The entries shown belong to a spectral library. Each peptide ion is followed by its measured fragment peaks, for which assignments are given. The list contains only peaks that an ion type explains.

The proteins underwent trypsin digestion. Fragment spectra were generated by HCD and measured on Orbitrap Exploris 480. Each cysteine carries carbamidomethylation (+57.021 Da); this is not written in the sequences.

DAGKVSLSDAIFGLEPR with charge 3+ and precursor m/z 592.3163
pic 102.055 intensité 111 imm E
pic 120.081 intensité 839 imm F
pic 157.133 intensité 119 int AI-CO
pic 159.076 intensité 151 a2
pic 173.129 intensité 87 int SL-CO
pic 175.119 intensité 129 y1
pic 185.128 intensité 87 int AI
pic 187.071 intensité 133 b2
pic 201.124 intensité 97 int SL
pic 255.145 intensité 88 y2-NH3
pic 272.172 intensité 342 y2
pic 401.216 intensité 120 y3
pic 437.219 intensité 115 b9^2
pic 514.300 intensité 133 y4
pic 571.319 intensité 813 y5
pic 718.387 intensité 1000 y6
pic 758.397 intensité 147 b8
pic 831.477 intensité 106 y7
pic 873.430 intensité 191 b9
pic 926.462 intensité 95 b10-H2O
pic 944.470 intensité 402 b10
pic 1057.554 intensité 122 b11
Conf.: very strong

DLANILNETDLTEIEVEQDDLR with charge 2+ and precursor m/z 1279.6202
pic 175.119 intensité 174 y1
pic 201.123 intensité 178 a2
pic 228.134 intensité 108 int NI
pic 229.118 intensité 312 b2
pic 288.203 intensité 395 y2
pic 299.171 intensité 194 int LAN
pic 300.155 intensité 271 b3
pic 403.230 intensité 177 y3
pic 414.198 intensité 946 b4
pic 499.287 intensité 264 a5
pic 510.255 intensité 311 b5-NH3
pic 518.256 intensité 161 y4
pic 527.282 intensité 1000 b5
pic 623.338 intensité 203 b6-NH3
pic 640.367 intensité 267 b6
pic 646.316 intensité 366 y5
pic 737.378 intensité 119 b7-NH3
pic 775.357 intensité 896 y6
pic 866.427 intensité 208 b8-NH3
pic 874.425 intensité 540 y7
pic 883.451 intensité 358 b8
pic 967.477 intensité 118 b9-NH3
pic 985.462 intensité 125 y8-H2O
pic 1003.468 intensité 978 y8
pic 1099.530 intensité 169 b10
pic 1116.554 intensité 553 y9
pic 1212.604 intensité 115 b11
pic 1245.595 intensité 546 y10
pic 1346.641 intensité 765 y11
pic 1459.725 intensité 307 y12
pic 1574.752 intensité 443 y13
pic 1675.805 intensité 568 y14
pic 1804.852 intensité 264 y15
pic 1918.887 intensité 586 y16
pic 2031.974 intensité 414 y17
Conf.: very strong

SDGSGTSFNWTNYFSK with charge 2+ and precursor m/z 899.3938
pic 120.081 intensité 275 imm F
pic 129.102 intensité 464 y1-H2O
pic 147.112 intensité 274 y1
pic 203.066 intensité 331 b2
pic 234.144 intensité 602 y2
pic 260.086 intensité 350 b3
pic 381.212 intensité 628 y3
pic 487.178 intensité 272 b6-H2O
pic 505.189 intensité 159 b6
pic 544.277 intensité 331 y4
pic 574.211 intensité 186 b7-H2O
pic 658.321 intensité 448 y5
pic 759.367 intensité 880 y6
pic 945.440 intensité 622 y7
pic 1059.488 intensité 963 y8
pic 1206.555 intensité 666 y9
pic 1293.586 intensité 1000 y10
pic 1394.645 intensité 320 y11
pic 1451.663 intensité 461 y12
Conf.: very strong